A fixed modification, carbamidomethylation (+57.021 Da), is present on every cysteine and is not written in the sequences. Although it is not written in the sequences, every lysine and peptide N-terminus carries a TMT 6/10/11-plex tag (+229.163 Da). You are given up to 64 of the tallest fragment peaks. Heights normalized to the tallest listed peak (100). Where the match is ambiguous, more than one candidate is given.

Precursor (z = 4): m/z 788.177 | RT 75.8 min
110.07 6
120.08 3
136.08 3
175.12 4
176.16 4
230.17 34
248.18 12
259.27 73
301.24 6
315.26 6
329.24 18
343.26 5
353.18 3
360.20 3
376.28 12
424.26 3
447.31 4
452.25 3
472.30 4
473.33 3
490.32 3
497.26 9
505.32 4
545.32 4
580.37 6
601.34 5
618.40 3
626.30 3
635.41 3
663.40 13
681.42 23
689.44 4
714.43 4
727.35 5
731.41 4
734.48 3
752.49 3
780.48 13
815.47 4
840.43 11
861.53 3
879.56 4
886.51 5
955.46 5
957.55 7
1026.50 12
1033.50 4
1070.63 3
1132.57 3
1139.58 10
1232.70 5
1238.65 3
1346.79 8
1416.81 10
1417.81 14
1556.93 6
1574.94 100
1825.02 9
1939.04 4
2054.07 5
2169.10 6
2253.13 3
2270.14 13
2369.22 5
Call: VPPGTVVTDDDTKQVIADLTEHGQR, 99%
Modified residues: only the fixed ones
Explained intensity: 35%
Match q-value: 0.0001
Species: Bacillus subtilis
Order not fixed by the main ion series: P2-G4, V7-D11, T12-Q14, G23-Q24
What each peak is: cleaved tag (230.17), b5 (681.42), b1 (329.24), b5-H2O (663.40), b6 (780.48), y9 (1026.50), y7 (840.43), y10 (1139.58), y4 (497.26), y14 (1825.02), a1 (301.24), H immonium (110.07), b4 (580.37), y6 (727.35), y8 (955.46), y1 (175.12), y18-H2O (2253.13), internal PPGT (353.18), y5 (626.30), y3 (360.20), internal PPGTV (452.25), a6 (752.49), y11 (1238.65)

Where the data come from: organism=Bacillus subtilis PY79. The sample: strain: PY79; material: mature spores; extract: high pH reversed-phase peptide fraction; fraction: 4. Protease used: trypsin. Acquired on Orbitrap Fusion.